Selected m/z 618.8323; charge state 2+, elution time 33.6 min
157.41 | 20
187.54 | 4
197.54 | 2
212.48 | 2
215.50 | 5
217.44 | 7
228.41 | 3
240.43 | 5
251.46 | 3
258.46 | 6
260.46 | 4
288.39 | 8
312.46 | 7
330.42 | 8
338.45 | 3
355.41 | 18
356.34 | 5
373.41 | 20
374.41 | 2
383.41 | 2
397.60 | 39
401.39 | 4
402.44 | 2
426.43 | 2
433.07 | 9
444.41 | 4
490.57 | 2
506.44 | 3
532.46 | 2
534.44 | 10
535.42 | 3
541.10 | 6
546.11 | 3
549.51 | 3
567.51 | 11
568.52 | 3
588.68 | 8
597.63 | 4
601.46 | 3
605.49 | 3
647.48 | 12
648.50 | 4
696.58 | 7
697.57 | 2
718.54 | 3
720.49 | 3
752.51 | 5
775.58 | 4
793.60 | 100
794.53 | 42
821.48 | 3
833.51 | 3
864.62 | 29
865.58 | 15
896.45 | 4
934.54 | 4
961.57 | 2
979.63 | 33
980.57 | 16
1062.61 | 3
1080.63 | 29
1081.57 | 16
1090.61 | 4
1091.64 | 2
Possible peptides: {"[Carbamyl]-LTDAPEGLHIK": "medium, 80%"}
Interpreted peaks: 260.46 -> y2 +IK | 567.51 -> y5 +GLH | 696.58 -> y6 +E | 793.60 -> y7 +P | 864.62 -> y8 +A | 433.07 -> y8(2+) | 979.63 -> y9 +D | 1080.63 -> y10 +T | 157.41 -> b1 +[Carbamyl]-L | 258.46 -> b2 +T | 373.41 -> b3 +D | 444.41 -> b4 +A | 1090.61 -> b10 | 775.58 -> y7-H2O | 961.57 -> y9-H2O | 355.41 -> b3-H2O | 426.43 -> b4-H2O | 397.60 -> y7(2+) or y3 | 356.34 -> b3-H2O+i | 374.41 -> b3+i | 568.52 -> y5+i | 697.57 -> y6+i | 794.53 -> y7+i | 865.58 -> y8+i | 980.57 -> y9+i | 1081.57 -> y10+i | 1091.64 -> b10+i

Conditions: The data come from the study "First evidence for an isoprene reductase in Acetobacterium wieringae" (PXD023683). Recorded for this sample: organism: enrichment culture (Acetobacterium wieringae and Comamonas sp.); material: cells; medium: H2/bicarbonate minimal medium; treatment: no isoprene; time: 10 days. Proteins were digested with trypsin. Tandem mass spectra were obtained on Orbitrap Fusion Lumos by means of HCD fragmentation. Fragment masses are of low resolution, good to about 0.5 m/z.